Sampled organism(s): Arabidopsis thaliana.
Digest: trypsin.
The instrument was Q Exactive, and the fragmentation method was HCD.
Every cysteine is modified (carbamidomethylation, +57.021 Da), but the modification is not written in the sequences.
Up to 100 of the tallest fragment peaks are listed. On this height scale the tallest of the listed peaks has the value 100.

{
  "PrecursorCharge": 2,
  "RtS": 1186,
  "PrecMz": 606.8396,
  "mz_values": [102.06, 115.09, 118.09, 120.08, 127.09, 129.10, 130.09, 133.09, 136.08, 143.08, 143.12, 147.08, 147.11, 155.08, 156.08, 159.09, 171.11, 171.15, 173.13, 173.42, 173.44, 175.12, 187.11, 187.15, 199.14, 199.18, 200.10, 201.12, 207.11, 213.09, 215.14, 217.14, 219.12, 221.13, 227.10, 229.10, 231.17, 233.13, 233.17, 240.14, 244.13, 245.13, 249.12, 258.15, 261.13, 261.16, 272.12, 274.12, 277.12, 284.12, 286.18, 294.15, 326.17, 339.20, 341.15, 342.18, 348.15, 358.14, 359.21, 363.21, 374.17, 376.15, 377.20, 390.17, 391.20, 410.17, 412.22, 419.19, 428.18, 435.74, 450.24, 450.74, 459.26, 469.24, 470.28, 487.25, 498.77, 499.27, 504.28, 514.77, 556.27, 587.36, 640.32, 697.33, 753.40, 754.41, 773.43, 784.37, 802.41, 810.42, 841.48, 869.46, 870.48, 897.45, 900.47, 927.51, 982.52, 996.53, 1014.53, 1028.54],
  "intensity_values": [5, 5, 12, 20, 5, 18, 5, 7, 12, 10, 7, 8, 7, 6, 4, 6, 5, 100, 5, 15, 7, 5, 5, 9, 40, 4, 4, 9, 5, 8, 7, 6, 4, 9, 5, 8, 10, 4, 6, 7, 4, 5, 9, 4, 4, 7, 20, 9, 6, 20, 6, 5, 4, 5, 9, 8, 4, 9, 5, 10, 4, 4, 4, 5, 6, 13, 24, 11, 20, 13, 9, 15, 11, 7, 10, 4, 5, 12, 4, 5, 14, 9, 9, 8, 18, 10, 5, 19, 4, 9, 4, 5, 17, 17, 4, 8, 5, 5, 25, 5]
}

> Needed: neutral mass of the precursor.
Neutral mass: 1211.665 Da; formula: (m/z − 1.00728) × 2.

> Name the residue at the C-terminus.
Residue: valine (V).

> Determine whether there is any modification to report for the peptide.
No modification to report.

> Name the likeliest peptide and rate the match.
1) VVSGPGEKPMIV, probability 99%

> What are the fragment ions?
171.15: a2; 199.14: b2; 1014.53: y10; 412.22: int(PGEK); 284.12: int(PGE); 870.48: y8; 435.74: y8(2+); 118.09: y1; 459.26: y4; 470.28: int(KPMI); 231.17: y2; 754.41: b8; 341.15: int(GPGE); 640.32: int(PGEKPM); 587.36: y5; 927.51: y9; 342.18: int(PMI); 286.18: b3; 996.53: y10-H2O; 498.77: y10-H2O(2+); 982.52: b10; 102.06: imm E; 773.43: y7; 244.13: int(VSG)

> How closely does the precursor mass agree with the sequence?
m/z calculated: 606.8365. Resulting error: +5.2 ppm.